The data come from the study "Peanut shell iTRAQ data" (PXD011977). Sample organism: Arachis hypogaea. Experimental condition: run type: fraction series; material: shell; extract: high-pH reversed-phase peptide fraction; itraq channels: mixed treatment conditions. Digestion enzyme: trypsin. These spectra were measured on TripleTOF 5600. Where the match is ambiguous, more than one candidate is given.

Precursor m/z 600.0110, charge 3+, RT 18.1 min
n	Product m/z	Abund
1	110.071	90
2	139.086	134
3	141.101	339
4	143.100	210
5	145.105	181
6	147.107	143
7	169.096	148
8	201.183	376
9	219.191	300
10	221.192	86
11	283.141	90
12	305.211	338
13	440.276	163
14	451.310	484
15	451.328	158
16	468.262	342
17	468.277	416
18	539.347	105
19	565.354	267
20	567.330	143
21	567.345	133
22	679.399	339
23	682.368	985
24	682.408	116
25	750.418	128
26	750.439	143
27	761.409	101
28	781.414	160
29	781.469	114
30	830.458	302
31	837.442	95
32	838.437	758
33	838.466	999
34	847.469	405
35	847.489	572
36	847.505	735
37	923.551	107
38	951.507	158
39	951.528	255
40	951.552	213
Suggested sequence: [+304.2054]-YVDVGIPANNK[+304.2054] 99%
Modified residues: an iTRAQ 8-plex tag on the N-terminus and an iTRAQ 8-plex tag on K11
Theoretical neutral mass: 1797.0246 Da
Mass error: -7.5 ppm
Intensity explained: 54%
Bonds covered: 9 of 10
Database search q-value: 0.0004
Neutral mass: 1797.011 Da
Order not fixed by the main ion series: V4-G5
Labelled peaks:
int(PA-CO): 141.101
int(PA): 169.096
int(PAN): 283.141
cleaved tag: 305.211
a1: 440.276
y1: 451.310
b1: 468.277
a2: 539.347
y2: 565.354
b2: 567.345
y3: 679.399
b3: 682.368
y4: 750.439
y5-NH3: 830.458
b5: 838.466
y5: 847.489
a6: 923.551
b6: 951.552